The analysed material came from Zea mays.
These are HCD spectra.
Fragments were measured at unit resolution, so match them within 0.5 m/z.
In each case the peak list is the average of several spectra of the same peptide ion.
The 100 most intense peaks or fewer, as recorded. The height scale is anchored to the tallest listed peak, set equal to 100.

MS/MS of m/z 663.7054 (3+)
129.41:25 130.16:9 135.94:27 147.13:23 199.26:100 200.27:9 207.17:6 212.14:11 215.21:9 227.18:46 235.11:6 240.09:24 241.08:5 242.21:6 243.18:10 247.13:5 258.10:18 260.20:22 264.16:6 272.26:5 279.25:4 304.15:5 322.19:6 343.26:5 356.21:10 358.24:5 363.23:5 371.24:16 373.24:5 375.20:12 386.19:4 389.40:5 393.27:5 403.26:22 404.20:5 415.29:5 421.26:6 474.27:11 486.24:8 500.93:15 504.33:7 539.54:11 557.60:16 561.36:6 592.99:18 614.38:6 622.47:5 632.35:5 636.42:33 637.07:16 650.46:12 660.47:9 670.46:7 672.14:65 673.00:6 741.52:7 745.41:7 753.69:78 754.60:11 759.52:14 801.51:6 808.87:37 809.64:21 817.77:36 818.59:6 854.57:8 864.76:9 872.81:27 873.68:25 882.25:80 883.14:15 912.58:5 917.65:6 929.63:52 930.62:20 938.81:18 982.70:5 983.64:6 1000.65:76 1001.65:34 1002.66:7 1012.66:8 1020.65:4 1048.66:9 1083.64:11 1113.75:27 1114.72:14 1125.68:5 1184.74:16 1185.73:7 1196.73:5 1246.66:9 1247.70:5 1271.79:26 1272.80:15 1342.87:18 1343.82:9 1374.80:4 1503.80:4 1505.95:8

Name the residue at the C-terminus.
It is lysine (K).

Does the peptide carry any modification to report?
None.

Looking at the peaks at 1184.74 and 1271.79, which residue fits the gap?
The gap amounts to 87.05; the matching residue is serine (S) at residue mass 87.03.

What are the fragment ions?
147.13 (y1), 260.20 (y2), 389.40 (y3), 504.33 (y4), 660.47 (y5), 759.52 (y6), 929.63 (y8), 1000.65 (y9), 500.93 (y9++), 1113.75 (y10), 557.60 (y10++), 1184.74 (y11), 592.99 (y11++), 1271.79 (y12), 636.42 (y12++), 1342.87 (y13), 672.14 (y13++), 1505.95 (y14), 753.69 (y14++), 817.77 (y15++), 882.25 (y16++), 938.81 (y17++), 227.18 (b2), 356.21 (b3), 403.26 (b7++), 242.21 (y2-H2O), 371.24 (y3-H2O), 741.52 (y6-H2O), 854.57 (y7-H2O), 912.58 (y8-NH3), 983.64 (y9-NH3), 199.26 (a2), 486.24 (y4-H2O or b9-H2O++), 930.62 (y8 isotope), 1001.65 (y9 isotope), 1114.72 (y10 isotope), 1185.73 (y11 isotope), 1272.80 (y12 isotope), 1343.82 (y13 isotope)

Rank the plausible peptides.
LLEQYASAIAGLVRDEIK
Certainty: very strong, 99%

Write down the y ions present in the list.
y1, y2, y3, y4, y5, y6, y8, y9, y10, y11, y12, y13, y14, y15, y16 and y17.

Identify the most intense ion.
At m/z 199.26: a2, corresponding to the first 2 residues (LL), charge 1+, minus CO.